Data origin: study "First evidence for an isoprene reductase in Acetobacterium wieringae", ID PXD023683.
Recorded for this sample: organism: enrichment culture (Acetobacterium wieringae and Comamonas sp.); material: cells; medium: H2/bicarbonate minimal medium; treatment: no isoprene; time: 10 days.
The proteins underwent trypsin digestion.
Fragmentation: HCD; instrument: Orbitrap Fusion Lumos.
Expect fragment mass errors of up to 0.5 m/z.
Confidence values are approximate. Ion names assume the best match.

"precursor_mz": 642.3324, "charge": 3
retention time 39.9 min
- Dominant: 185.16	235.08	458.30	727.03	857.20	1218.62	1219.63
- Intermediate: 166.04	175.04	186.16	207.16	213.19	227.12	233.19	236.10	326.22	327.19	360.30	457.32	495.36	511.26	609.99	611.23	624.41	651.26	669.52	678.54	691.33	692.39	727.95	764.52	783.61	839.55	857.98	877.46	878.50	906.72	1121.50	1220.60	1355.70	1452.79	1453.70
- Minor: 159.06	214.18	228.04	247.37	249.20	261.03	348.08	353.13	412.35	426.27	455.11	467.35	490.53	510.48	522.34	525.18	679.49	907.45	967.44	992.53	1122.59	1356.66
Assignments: y10 at 1218.62, y12(2+) at 727.03, y10 isotope at 1219.63, a2 at 185.16, y14(2+) at 857.20, b8-H2O(2+) at 458.30, y11(2+) at 678.54, b2 at 213.19, y15(2+) at 906.72, y13(2+) at 783.61, y11-H2O(2+) at 669.52, y12 at 1452.79, y5(2+) at 326.22, y7 at 877.46, y5 at 651.26, y1 at 175.04, y10(2+) at 609.99, y12 isotope at 1453.70, y6 at 764.52, y11 at 1355.70, b3 at 360.30, y7 isotope at 878.50, y9 at 1121.50, y4 at 522.34, y8 at 992.53, b8(2+) at 467.35, y11 isotope at 1356.66, y9 isotope at 1122.59
Top candidate: IVFLPHPEDLIETMDR
Confidence in the match: near certain
Formula: C87H137N21O26S | Theoretical neutral mass: 1923.9764 Da | Mass error: -0.6 ppm | Matched intensity: 66% | Bonds covered: 13 of 15 | Measured neutral mass: 1923.975 Da | Order not fixed by the main ion series: T13-D15